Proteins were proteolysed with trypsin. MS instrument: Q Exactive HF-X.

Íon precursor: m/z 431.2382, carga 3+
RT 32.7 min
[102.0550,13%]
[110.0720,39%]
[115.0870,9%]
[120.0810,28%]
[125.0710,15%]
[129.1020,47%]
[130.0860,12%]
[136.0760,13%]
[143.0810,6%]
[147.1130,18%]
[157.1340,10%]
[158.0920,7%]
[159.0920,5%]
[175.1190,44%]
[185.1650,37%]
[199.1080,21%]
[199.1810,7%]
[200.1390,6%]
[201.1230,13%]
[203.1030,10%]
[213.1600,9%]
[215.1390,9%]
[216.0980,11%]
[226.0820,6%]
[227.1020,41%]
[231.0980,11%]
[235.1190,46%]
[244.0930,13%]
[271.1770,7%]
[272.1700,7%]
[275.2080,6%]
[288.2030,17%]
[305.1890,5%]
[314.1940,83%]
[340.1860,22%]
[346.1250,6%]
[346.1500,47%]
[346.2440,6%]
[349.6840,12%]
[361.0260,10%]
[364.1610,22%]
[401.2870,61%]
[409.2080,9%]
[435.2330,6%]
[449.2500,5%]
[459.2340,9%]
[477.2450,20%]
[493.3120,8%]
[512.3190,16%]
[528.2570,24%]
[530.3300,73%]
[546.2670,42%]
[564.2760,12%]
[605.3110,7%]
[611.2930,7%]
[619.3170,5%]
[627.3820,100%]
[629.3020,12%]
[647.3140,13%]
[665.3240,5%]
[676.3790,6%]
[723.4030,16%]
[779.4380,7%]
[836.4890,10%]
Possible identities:
1) HPELSTPELLR, 0.99
Mods: none; Theoretical neutral mass: 1290.6932 Da; Precursor error: -0.3 ppm; Matched intensity: 64%; Backbone bonds with an ion: 9 of 10; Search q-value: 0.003; Measured neutral mass: 1290.693 Da
Marked peaks: 627.38 (y5) | 314.19 (y5(2+)) | 530.33 (y4) | 401.29 (y3) | 346.15 (b3-H2O) | 235.12 (b2) | 175.12 (y1) | 546.27 (b5-H2O) | 227.10 (int. PE) | 110.07 (Imm-H) | 340.19 (int. PEL) | 364.16 (b3) | 199.11 (int. TP) | 477.25 (b4) | 288.20 (y2) | 512.32 (y4-H2O) | 647.31 (b6-H2O) | 102.06 (Imm-E) | 201.12 (int. LS) | 564.28 (b5) | 459.23 (b4-H2O) | 158.09 (y1-NH3) | 271.18 (y2-NH3) | 665.32 (b6) | 449.25 (a4) | 305.19 (y5-H2O(2+))